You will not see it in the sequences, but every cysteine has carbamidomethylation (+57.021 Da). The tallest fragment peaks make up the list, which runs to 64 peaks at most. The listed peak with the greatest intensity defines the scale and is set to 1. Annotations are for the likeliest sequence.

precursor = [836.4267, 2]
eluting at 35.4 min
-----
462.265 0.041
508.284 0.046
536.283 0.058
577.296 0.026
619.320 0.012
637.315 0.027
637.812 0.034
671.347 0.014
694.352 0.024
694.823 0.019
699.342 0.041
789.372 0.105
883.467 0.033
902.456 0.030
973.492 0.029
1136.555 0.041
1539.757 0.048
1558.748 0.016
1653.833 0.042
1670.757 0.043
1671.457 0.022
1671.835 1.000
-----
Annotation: 462.265 (y4) | 577.296 (y5 +D) | 789.372 (y7 +PD) | 902.456 (y8 +L) | 973.492 (y9 +A) | 1136.555 (y10 +Y) | 637.315 (y11^2+ +H) | 694.823 (y12^2+ +D) | 1558.748 (y14 +GL) | 536.283 (b5) | 699.342 (b6 +Y) | 883.467 (b8 +AL) | 508.284 (a5) | 671.347 (a6) | 1671.835 (prec) | 637.812 (y11^2+ iso1)
Best hit: IGLDHYALPDDSLSR
ID confidence: near certain, 99%
Mods: none
Error: +7.4 ppm
Intensity explained: 89%
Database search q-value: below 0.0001
Protein match: Coproporphyrinogen-III oxidase (hemN, A0A0H3C9G8)
Protein positions: 285-299
Species: Caulobacter vibrioides
Neutral mass: 1670.839 Da
Residues whose order the peaks leave open: G2-L3, P9-D10, S12-R15

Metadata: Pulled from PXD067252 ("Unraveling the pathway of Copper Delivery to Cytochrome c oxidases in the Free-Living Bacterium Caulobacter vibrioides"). The sample was obtained from Caulobacter vibrioides NA1000. The sample: strain: NA1000; material: whole cells. The digesting enzyme was trypsin. For these measurements the instrument was timsTOF Pro.